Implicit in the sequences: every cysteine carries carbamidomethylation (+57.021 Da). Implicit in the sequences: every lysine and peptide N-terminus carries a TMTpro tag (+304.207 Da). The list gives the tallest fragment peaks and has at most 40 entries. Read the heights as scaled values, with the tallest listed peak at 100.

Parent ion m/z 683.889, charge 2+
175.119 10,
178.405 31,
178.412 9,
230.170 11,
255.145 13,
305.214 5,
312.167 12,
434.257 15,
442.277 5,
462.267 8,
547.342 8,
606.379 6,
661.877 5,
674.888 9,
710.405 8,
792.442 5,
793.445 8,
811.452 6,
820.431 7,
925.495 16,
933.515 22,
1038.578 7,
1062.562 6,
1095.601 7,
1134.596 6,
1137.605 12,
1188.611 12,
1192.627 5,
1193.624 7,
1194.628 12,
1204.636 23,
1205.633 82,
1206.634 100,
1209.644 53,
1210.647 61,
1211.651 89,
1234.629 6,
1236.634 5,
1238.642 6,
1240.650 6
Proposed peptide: EIYTNLGPR
Certainty: very high
Monoisotopic mass: 1365.7577 Da
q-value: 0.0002
Observed mass: 1365.763 Da
Order not shown by the fragments: none
Peak assignments: 175.119 [y1]; 255.145 [y2-NH3]; 305.214 [whole tag]; 312.167 [y3-NH3]; 434.257 [b1]; 442.277 [y4]; 547.342 [b2]; 710.405 [b3]; 793.445 [b4-H2O]; 811.452 [b4]; 820.431 [y7]; 925.495 [b5]; 933.515 [y8]; 1038.578 [b6]; 1095.601 [b7]

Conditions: The sample originates from Homo sapiens. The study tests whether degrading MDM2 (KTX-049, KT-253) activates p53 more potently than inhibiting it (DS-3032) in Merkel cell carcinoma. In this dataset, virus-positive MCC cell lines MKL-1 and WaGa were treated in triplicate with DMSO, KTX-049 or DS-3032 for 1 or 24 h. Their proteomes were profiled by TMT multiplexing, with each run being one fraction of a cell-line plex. Digested with trypsin. Spectra were recorded on Orbitrap Fusion Lumos using HCD fragmentation.